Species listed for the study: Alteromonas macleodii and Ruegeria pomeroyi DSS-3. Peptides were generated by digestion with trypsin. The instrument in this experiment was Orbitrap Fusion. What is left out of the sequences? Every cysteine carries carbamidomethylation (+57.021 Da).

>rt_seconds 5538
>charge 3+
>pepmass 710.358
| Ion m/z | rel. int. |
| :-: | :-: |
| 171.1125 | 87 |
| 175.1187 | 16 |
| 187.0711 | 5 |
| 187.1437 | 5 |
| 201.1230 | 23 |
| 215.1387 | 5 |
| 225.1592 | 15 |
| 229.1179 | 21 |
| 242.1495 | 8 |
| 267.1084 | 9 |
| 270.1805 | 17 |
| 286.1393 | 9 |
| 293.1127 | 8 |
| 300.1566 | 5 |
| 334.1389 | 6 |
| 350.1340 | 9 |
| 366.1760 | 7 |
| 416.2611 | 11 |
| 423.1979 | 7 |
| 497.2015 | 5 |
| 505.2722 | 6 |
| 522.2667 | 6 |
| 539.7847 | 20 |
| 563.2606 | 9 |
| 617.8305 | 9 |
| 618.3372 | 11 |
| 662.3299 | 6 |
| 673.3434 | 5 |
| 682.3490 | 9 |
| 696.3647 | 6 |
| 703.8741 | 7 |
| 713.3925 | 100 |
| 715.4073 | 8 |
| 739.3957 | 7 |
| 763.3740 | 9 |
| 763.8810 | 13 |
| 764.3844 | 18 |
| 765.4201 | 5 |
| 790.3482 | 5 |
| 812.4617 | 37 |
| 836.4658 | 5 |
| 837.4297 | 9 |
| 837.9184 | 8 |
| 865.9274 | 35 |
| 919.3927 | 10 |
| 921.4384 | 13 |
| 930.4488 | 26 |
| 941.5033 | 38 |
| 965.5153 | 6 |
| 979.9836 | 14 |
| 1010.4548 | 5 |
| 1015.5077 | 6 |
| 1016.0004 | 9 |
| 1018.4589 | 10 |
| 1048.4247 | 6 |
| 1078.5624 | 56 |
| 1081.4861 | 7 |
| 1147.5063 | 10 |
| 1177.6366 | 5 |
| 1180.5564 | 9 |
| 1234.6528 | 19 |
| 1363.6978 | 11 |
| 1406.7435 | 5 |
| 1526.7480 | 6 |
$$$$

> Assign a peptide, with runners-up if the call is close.
VAVEGFYEGVHEVPAEQLR (0.99)

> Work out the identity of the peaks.
713.3925  y6
171.1125  b2
1078.5624  y9
941.5033  y8
812.4617  y7
865.9274  y15++
930.4488  y16++
201.1230  int. VE-CO
229.1179  int. VE
539.7847  y9++
1234.6528  y11
764.3844  y13++ isotope
270.1805  b3
175.1187  y1
979.9836  y17++
921.4384  b17++
763.8810  y13++
1363.6978  y12
416.2611  y3
618.3372  y11++ isotope
617.8305  y11++
1016.0004  y18++ isotope
267.1084  int. HE
682.3490  y12++
286.1393  int. VEG
350.1340  int. YEG
242.1495  int. QL
293.1127  int. YE
423.1979  int. EGVH
366.1760  int. VHE
334.1389  int. EGF
1015.5077  y18++
1526.7480  y13
696.3647  y6-NH3
300.1566  int. AVE
187.0711  int. EG
1177.6366  y10
673.3434  y12-H2O++
497.2015  int. EGFY

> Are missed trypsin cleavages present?
None present.